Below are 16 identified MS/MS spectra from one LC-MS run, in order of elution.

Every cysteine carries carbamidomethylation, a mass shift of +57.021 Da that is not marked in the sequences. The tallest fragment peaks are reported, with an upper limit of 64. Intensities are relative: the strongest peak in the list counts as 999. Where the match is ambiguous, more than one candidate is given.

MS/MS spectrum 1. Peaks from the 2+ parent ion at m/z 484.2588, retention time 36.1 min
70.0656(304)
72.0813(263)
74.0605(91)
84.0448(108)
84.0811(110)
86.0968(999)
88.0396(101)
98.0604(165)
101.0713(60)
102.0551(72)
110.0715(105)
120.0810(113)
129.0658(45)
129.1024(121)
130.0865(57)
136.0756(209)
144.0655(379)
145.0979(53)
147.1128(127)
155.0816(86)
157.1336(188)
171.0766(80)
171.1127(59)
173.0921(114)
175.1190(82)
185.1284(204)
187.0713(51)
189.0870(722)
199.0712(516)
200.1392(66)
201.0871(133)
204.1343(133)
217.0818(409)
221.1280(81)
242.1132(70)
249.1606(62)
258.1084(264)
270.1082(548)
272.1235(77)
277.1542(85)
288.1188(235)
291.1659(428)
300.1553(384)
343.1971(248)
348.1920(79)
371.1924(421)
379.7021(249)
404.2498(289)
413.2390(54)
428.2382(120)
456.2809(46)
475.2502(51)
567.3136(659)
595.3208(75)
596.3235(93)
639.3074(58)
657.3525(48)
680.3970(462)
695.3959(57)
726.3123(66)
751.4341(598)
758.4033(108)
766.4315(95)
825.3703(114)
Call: DTALYLSGK
Match confidence: 99%
What each peak is:
147.11: y1
204.13: y2
291.17: y3
404.25: y4
567.31: y5
680.40: y6
751.43: y7
217.08: b2
288.12: b3
129.10: y1-H2O
130.09: y1-NH3
199.07: b2-H2O
270.11: b3-H2O
88.04: a1
189.09: a2
475.25: p-H2O^2+
145.10: internal-TA-CO
155.08: internal-TA-H2O
157.13: internal-AL-CO
173.09: internal-TA
185.13: internal-AL
249.16: internal-LY-CO
277.15: internal-LY
348.19: internal-ALY
74.06: imm. T
84.08: imm. K-NH3
86.10: imm. L/I
136.08: imm. Y

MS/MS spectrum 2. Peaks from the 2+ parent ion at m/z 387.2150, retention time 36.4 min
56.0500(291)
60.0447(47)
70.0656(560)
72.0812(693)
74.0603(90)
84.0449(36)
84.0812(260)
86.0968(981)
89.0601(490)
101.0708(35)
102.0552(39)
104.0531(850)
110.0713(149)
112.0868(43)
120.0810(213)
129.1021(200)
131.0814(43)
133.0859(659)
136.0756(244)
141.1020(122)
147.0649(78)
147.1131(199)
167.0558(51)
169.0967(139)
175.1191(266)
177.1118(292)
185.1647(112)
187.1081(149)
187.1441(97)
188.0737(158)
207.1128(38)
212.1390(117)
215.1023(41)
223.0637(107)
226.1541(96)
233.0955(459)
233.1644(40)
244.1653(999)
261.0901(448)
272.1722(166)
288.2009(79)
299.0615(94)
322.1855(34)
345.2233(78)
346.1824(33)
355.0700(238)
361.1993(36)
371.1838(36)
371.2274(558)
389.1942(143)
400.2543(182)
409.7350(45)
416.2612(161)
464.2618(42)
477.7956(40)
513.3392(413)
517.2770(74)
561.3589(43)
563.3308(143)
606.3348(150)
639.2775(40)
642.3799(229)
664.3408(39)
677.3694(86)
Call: MEIGVPK
Match confidence: 95%
What each peak is:
147.11: y1
244.17: y2
400.25: y4
513.34: y5
642.38: y6
261.09: b2
129.10: y1-H2O
226.15: y2-H2O
233.10: a2
346.18: a3
70.07: imm. P
72.08: imm. V
84.04: imm. E-H2O
84.08: imm. K-NH3
86.10: imm. L/I
102.06: imm. E
104.05: imm. M

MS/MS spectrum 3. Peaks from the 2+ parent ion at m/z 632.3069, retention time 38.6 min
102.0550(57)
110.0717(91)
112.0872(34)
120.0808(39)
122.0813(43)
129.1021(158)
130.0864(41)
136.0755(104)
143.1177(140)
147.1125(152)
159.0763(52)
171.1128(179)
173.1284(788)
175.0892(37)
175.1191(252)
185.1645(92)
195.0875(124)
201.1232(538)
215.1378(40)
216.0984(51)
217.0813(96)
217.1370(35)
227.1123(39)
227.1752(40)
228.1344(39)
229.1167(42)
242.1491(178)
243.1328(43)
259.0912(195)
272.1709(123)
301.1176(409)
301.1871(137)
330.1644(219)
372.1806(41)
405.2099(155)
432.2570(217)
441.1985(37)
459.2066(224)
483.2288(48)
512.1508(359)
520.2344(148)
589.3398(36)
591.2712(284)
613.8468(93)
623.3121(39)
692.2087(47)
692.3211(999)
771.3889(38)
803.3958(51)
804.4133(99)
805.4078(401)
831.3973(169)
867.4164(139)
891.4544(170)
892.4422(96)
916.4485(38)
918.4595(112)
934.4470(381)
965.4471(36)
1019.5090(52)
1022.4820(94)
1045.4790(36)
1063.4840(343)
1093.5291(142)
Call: SLEEITADTER
Match confidence: 99%
What each peak is:
175.12: y1
405.21: y3
520.23: y4
591.27: y5
692.32: y6
805.41: y7
934.45: y8
1063.48: y9
201.12: b2
330.16: b3
459.21: b4
916.45: y8-H2O
1045.48: y9-H2O
441.20: b4-H2O
173.13: a2
623.31: p-H2O^2+
215.14: internal-IT
217.08: internal-DT
243.13: internal-LE
259.09: internal-EE
102.06: imm. E
112.09: imm. R-NH3

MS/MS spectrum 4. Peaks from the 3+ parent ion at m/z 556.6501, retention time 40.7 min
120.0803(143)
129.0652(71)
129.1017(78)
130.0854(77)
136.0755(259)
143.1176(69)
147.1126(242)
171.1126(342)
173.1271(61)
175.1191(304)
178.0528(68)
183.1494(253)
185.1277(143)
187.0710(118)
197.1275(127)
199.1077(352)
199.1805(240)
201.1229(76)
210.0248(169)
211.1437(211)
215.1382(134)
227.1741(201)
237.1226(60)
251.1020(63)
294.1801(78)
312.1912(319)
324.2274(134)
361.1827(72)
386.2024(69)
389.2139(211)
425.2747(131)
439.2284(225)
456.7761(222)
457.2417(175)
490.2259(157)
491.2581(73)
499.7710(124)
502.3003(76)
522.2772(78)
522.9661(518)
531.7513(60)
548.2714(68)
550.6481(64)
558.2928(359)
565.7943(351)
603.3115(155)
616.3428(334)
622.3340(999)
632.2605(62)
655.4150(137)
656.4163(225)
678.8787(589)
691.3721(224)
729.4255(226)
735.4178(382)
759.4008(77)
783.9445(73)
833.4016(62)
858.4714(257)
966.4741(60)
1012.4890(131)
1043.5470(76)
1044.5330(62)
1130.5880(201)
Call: TPLIISGQVERPTEK
Match confidence: 99%
What each peak is:
147.11: y1
759.40: y6
858.47: y7
1043.55: y9
522.28: y9^2+
1130.59: y10
565.79: y10^2+
622.33: y11^2+
678.88: y12^2+
735.42: y13^2+
783.94: y14^2+
522.97: y14^3+
199.11: b2
312.19: b3
425.27: b4
129.10: y1-H2O
130.09: y1-NH3
294.18: b3-H2O
171.11: a2
550.65: p-H2O^3+
324.23: internal-PLI
386.20: internal-ISGQ

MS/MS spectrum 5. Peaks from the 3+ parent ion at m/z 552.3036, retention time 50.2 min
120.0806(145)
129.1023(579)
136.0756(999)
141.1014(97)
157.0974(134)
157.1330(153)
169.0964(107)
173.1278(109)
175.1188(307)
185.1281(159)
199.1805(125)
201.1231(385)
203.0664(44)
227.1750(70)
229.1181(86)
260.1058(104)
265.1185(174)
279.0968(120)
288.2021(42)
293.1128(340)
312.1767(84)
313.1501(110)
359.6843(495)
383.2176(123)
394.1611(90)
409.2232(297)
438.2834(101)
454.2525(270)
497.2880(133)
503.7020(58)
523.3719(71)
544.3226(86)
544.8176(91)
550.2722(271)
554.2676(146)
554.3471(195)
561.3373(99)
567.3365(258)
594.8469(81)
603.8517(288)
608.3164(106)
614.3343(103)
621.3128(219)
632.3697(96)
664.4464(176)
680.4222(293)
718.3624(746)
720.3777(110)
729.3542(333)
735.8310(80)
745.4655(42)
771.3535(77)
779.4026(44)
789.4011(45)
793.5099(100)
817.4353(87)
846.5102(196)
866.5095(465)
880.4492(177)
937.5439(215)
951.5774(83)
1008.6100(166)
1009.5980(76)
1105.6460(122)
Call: RPALILSDAPAFNNR
Match confidence: 99%
What each peak is:
175.12: y1
550.27: y4
621.31: y5
718.36: y6
359.68: y6^2+
789.40: y7
438.28: b4
664.45: b6
866.51: b8
937.54: b9
1105.65: b11
544.32: b11-H2O^2+
120.08: imm. F

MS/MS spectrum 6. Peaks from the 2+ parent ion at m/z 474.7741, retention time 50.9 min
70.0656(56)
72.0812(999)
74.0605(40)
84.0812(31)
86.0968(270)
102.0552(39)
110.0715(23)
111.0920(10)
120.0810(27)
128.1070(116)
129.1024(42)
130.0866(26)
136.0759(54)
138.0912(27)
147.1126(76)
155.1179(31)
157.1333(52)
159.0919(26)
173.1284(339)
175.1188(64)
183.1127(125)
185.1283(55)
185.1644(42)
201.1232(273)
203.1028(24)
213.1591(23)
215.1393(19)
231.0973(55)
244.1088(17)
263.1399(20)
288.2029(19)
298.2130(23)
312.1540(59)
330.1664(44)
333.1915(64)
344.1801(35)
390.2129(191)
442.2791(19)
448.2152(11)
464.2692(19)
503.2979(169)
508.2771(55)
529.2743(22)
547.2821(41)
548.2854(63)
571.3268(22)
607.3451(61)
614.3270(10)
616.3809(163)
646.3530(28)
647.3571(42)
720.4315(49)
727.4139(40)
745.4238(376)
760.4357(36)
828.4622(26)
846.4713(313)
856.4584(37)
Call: EVIVDFVK
Match confidence: 98%
What each peak is:
147.11: y1
508.28: y4
607.35: y5
720.43: y6
129.10: y1-H2O
130.09: y1-NH3
102.06: a1
201.12: a2
72.08: imm. V
84.08: imm. K-NH3
86.10: imm. L/I
120.08: imm. F
Likely also present: VTEILGWK, charge 2, m/z 473.27; its peaks: b3 330.17, y2 333.19, y3 390.21, y4 503.30, y5 616.38, y6 745.42, y7 846.47

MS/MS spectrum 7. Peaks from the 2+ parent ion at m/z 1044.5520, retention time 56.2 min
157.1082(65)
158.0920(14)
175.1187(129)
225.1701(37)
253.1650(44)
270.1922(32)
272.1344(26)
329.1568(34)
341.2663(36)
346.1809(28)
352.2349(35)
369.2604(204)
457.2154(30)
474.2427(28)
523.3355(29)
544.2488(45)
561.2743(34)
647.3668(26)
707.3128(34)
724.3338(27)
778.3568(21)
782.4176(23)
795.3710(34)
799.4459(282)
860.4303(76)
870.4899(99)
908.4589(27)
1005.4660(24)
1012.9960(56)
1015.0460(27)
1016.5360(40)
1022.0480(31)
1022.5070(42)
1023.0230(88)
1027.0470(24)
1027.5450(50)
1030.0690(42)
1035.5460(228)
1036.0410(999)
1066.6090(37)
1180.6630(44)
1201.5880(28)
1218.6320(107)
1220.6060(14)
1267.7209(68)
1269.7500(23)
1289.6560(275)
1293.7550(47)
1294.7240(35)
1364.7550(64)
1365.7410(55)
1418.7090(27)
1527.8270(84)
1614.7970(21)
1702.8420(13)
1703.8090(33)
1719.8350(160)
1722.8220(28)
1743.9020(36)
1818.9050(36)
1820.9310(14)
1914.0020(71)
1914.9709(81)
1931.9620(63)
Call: RLVPGFEAPVNLAYSQGNR
Match confidence: 99%
What each peak is:
175.12: y1
346.18: y3
474.24: y4
561.27: y5
724.33: y6
795.37: y7
908.46: y8
1022.51: y9
1218.63: y11
1289.66: y12
1418.71: y13
1719.84: y16
860.43: y16^2+
1818.91: y17
1931.96: y18
270.19: b2
369.26: b3
523.34: b5
799.45: b7
870.49: b8
1066.61: b10
1180.66: b11
1293.76: b12
647.37: b12^2+
1364.76: b13
1527.83: b14
1914.00: b18
157.11: y1-H2O
158.09: y1-NH3
272.13: y2-NH3
329.16: y3-NH3
457.22: y4-NH3
544.25: y5-NH3
707.31: y6-NH3
778.36: y7-NH3
1005.47: y9-NH3
1201.59: y11-NH3
1702.84: y16-NH3
1914.97: y18-NH3
253.17: b2-NH3
352.23: b3-NH3
782.42: b7-NH3
341.27: a3
1035.55: p-H2O^2+
1036.04: p-NH3^2+

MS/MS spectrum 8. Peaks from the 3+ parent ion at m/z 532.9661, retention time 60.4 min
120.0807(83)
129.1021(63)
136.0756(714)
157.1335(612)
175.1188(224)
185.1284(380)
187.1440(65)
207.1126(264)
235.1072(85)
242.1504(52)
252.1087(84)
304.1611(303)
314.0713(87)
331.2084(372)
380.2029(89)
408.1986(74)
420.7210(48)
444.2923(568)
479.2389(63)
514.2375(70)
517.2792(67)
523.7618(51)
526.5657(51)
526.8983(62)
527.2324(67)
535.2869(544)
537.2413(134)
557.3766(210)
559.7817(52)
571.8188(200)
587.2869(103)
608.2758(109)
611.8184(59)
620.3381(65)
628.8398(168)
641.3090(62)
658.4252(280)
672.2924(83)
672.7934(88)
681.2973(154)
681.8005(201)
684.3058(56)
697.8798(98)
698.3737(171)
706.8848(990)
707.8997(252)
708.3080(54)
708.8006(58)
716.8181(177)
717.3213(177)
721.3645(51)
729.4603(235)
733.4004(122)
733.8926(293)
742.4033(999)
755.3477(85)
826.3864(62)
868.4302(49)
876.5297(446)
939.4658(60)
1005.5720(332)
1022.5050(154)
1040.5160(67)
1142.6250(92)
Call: IAGVNHEFATILGVR
Match confidence: 99%
What each peak is:
175.12: y1
331.21: y3
444.29: y4
557.38: y5
658.43: y6
729.46: y7
876.53: y8
1005.57: y9
1142.63: y10
571.82: y10^2+
628.84: y11^2+
706.88: y13^2+
742.40: y14^2+
185.13: b2
242.15: b3
721.36: b7
868.43: b8
939.47: b9
1040.52: b10
697.88: y13-H2O^2+
698.37: y13-NH3^2+
733.40: y14-H2O^2+
733.89: y14-NH3^2+
1022.51: b10-H2O
157.13: a2
252.11: internal-NH
408.20: internal-GVNH
120.08: imm. F

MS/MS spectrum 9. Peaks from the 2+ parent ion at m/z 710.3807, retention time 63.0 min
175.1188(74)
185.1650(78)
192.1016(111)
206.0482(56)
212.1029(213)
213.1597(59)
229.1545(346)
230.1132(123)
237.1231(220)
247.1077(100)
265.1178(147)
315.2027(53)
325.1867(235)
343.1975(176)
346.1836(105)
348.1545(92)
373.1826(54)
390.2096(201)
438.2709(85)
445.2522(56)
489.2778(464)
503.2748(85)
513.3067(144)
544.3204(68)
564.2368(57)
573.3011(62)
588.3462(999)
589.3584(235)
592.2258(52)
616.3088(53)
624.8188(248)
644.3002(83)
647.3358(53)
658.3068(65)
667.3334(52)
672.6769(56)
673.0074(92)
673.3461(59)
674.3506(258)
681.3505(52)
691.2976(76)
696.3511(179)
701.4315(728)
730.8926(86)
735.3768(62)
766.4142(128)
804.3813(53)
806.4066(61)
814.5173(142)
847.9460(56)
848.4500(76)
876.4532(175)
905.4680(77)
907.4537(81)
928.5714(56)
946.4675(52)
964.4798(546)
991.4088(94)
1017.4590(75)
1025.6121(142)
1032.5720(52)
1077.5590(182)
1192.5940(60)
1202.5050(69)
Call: GATLIGTATEIMNK
Match confidence: 90%
What each peak is:
735.38: y6
806.41: y7
907.45: y8
964.48: y9
1077.56: y10
230.11: b3
343.20: b4
513.31: b6
616.31: y5-H2O
946.47: y9-H2O
212.10: b3-H2O
325.19: b4-H2O
438.27: b5-H2O
315.20: a4

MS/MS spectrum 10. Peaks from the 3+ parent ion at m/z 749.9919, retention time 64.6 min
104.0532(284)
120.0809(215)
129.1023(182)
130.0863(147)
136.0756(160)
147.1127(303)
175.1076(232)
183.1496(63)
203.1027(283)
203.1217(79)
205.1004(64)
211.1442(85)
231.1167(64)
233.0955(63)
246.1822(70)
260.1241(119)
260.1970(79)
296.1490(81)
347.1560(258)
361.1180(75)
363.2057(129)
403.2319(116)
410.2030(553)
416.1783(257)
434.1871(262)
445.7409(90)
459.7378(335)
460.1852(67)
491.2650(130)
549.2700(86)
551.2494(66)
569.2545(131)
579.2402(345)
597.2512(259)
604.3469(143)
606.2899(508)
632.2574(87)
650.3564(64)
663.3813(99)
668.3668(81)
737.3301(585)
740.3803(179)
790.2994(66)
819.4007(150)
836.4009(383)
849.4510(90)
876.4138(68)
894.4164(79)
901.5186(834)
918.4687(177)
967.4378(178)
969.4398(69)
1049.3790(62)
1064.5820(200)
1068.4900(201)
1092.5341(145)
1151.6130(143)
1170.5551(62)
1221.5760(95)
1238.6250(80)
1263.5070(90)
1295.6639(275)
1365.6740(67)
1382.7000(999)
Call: GTDCSSTVDGSLTMVMGGDMVK
Match confidence: 90%
What each peak is:
147.11: y1
246.18: y2
549.27: y5
606.29: y6
737.33: y7
836.40: y8
967.44: y9
1068.49: y10
129.10: y1-H2O
130.09: y1-NH3
790.30: b8-H2O
1049.38: b11-H2O
1263.51: b13-H2O
361.12: internal-MGGD
104.05: imm. M

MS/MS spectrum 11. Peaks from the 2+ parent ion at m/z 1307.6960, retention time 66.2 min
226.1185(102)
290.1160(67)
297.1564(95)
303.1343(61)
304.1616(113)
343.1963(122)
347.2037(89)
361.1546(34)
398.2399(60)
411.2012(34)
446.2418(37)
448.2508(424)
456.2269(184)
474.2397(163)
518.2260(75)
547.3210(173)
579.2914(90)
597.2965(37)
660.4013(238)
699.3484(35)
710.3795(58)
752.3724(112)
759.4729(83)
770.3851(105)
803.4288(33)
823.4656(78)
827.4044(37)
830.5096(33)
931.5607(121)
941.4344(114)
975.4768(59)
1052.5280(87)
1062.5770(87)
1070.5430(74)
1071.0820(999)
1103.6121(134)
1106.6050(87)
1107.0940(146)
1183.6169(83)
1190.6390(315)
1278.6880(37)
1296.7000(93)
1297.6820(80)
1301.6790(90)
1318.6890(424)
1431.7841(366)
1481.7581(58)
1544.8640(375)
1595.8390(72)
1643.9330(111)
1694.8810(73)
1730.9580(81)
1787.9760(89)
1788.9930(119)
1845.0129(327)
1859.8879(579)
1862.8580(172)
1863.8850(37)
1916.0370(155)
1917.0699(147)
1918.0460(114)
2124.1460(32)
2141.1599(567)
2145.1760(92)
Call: MGTLAPQAGGSVLIQSGDTAVLVTATR
Match confidence: 99%
What each peak is:
347.20: y3
448.25: y4
547.32: y5
660.40: y6
759.47: y7
830.51: y8
931.56: y9
1103.61: y11
1190.64: y12
1318.69: y13
1431.78: y14
1544.86: y15
1643.93: y16
1730.96: y17
1787.98: y18
1845.01: y19
1916.04: y20
2141.16: y22
1071.08: y22^2+
1106.61: y23^2+
290.12: b3
474.24: b5
699.35: b7
770.39: b8
827.40: b9
1070.54: b12
1183.62: b13
1296.70: b14
1301.68: y13-NH3
2124.15: y22-NH3
1062.58: y22-NH3^2+
456.23: b5-H2O
752.37: b8-H2O
1052.53: b12-H2O
1278.69: b14-H2O
446.24: a5
226.12: internal-PQ
297.16: internal-APQ
343.20: internal-GTLA
411.20: internal-PQAGG
1788.99: y18 13C

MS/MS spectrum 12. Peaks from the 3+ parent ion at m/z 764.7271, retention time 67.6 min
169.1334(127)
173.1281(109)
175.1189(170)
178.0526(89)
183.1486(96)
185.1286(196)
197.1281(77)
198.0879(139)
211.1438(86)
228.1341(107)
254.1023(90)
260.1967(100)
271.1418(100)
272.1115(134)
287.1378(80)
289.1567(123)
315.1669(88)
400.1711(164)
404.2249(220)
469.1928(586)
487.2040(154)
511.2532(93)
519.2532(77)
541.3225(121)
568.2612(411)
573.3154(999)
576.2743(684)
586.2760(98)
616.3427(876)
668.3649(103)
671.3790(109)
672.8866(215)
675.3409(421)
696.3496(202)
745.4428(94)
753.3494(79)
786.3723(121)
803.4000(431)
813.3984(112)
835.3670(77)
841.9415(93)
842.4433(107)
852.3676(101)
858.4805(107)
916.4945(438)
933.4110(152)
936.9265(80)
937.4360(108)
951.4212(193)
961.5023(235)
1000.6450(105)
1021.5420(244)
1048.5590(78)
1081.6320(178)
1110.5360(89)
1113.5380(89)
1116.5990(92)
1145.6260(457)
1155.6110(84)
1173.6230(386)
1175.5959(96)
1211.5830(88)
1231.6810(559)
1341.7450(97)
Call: EMYNSLNVPVPGM[Oxidation]VDAVTVLK
Match confidence: 90%
What each peak is:
260.20: y2
745.44: y7
1048.56: y10
1145.63: y11
573.32: y11^2+
1341.75: y13
671.38: y13^2+
852.37: b7
951.42: b8
1081.63: y11-CH4SO
933.41: b8-H2O

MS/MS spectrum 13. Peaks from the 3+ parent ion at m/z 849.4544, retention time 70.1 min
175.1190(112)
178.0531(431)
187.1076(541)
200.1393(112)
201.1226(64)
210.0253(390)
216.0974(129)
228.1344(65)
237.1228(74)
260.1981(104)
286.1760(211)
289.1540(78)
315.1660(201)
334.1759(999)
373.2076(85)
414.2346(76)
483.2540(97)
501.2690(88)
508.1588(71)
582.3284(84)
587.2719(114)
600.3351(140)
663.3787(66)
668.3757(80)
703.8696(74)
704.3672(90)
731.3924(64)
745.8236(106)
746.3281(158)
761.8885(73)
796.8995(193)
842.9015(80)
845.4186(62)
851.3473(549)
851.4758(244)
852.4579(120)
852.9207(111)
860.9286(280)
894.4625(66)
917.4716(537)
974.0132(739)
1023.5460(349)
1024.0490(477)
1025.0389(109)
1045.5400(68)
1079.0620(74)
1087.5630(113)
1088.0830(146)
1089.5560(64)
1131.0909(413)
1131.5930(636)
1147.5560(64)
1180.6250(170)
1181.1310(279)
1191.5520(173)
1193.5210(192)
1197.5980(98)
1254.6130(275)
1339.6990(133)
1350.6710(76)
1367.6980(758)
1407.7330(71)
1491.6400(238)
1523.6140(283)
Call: SVVSQVILQADDQLRYPTSGELK
Match confidence: 99%
What each peak is:
260.20: y2
731.39: y7
894.46: y8
582.33: y10^2+
703.87: y12^2+
796.90: y14^2+
860.93: y15^2+
917.47: y16^2+
974.01: y17^2+
1023.55: y18^2+
1131.09: y20^2+
1180.63: y21^2+
187.11: b2
286.18: b3
373.21: b4
501.27: b5
600.34: b6
1079.06: y19-NH3^2+
483.25: b5-H2O
315.17: internal-VSQ
414.23: internal-VVSQ
704.37: y12^2+ 13C
1024.05: y18^2+ 13C
1131.59: y20^2+ 13C
1181.13: y21^2+ 13C

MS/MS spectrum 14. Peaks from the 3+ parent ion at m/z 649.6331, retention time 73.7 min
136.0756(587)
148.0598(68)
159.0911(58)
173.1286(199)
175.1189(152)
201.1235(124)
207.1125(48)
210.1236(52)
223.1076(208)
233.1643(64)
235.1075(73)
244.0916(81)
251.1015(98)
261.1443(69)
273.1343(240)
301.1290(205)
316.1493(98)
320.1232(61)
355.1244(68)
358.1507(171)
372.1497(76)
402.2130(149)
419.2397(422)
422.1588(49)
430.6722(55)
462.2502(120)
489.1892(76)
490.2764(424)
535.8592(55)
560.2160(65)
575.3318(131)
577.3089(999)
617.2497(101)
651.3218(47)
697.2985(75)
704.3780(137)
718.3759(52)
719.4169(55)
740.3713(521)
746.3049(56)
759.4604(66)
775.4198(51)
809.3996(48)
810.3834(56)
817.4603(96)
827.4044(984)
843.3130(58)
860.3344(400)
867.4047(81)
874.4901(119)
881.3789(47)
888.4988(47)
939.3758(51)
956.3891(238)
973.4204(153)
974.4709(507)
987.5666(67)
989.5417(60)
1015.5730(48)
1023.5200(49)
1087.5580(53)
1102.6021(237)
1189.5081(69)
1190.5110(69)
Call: NWGMQQDLFSYSAPFR
Match confidence: 99%
What each peak is:
175.12: y1
419.24: y3
210.12: y3^2+
490.28: y4
577.31: y5
740.37: y6
827.40: y7
974.47: y8
1087.56: y9
301.13: b2
358.15: b3
489.19: b4
617.25: b5
860.33: b7
973.42: b8
402.21: y3-NH3
809.40: y7-H2O
810.38: y7-NH3
843.31: b7-NH3
956.39: b8-NH3
1189.51: b10-H2O
273.13: a2
207.11: internal-FS-CO
223.11: internal-SY-CO
235.11: internal-FS
244.09: internal-QD
251.10: internal-SY
372.15: internal-QQD
136.08: imm. Y
159.09: imm. W
1190.51: b10-H2O 13C

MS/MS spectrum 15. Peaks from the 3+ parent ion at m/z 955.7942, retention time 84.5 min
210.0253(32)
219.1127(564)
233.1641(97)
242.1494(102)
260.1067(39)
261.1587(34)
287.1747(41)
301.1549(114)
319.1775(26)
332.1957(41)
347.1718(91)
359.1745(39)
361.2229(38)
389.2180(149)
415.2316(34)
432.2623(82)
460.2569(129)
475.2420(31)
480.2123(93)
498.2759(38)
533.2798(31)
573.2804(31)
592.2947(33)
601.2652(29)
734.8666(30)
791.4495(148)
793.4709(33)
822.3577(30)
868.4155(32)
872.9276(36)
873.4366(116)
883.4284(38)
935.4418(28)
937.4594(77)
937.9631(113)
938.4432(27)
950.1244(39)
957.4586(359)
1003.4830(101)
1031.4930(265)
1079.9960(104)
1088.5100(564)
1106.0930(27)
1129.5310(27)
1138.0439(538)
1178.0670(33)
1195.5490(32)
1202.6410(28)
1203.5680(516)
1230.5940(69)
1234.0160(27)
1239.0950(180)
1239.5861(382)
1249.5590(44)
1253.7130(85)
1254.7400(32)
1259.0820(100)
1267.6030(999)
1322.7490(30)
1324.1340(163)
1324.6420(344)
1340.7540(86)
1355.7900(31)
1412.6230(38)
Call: AFIGAMVNGMEYLQTFGEDTVPYRR
Match confidence: 90%
What each peak is:
791.45: y6
734.87: y12^2+
872.93: y14^2+
937.46: y15^2+
1031.49: y17^2+
1088.51: y18^2+
1138.04: y19^2+
1203.57: y20^2+
1239.10: y21^2+
1267.60: y22^2+
1324.13: y23^2+
219.11: b2
332.20: b3
389.22: b4
460.26: b5
1080.00: y18-NH3^2+
1129.53: y19-NH3^2+
1230.59: y21-NH3^2+
1259.08: y22-NH3^2+
573.28: b6-H2O
361.22: a4
432.26: a5
950.12: p-NH3^3+
233.16: internal-FI-CO
242.15: internal-LQ
260.11: internal-GAM
261.16: internal-FI
359.17: internal-GAMV
937.96: y15^2+ 13C
1239.59: y21^2+ 13C
1324.64: y23^2+ 13C

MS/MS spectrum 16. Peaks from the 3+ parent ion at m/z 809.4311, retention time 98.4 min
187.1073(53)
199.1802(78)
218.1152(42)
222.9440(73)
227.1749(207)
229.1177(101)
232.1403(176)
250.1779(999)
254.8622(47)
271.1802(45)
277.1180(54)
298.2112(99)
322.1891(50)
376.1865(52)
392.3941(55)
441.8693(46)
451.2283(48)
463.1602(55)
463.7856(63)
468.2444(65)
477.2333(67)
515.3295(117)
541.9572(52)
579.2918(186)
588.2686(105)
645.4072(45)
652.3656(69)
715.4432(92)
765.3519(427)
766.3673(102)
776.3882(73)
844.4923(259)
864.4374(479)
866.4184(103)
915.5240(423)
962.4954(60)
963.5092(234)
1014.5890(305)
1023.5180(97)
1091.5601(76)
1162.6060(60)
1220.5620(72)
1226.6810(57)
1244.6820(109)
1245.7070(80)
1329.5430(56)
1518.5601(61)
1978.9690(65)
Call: LLAPEQILQEEAQVVWQEFR
Match confidence: 99%
What each peak is:
322.19: y2
451.23: y3
579.29: y4
864.44: y6
963.51: y7
1091.56: y8
1162.61: y9
227.17: b2
298.21: b3
652.37: b6
766.37: y12-NH3^2+
199.18: a2
468.24: internal-PEQI

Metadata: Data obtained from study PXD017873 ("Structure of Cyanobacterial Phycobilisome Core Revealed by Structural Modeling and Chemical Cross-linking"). Sample source (organism): Synechocystis sp. PCC 6803 substr. GT-S. Sample conditions: treatment: BS3 chemical cross-linking. The digestion used trypsin. Measurements were performed with Q Exactive HF as the instrument.